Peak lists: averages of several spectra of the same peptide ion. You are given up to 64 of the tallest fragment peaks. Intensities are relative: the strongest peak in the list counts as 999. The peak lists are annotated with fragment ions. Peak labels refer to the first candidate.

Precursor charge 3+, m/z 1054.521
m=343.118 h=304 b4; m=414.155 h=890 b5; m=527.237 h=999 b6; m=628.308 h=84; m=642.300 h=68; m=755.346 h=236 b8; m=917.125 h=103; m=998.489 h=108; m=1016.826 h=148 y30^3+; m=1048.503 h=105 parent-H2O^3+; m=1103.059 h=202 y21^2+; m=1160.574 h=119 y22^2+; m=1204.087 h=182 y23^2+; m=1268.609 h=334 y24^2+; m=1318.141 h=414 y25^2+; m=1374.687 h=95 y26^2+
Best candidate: (ac)-AGN(deam)GAIVESDPLNWGAAAAELAGSHLDEVKR (0.60)

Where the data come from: The sample analysed here came from Zea mays. These are CID spectra.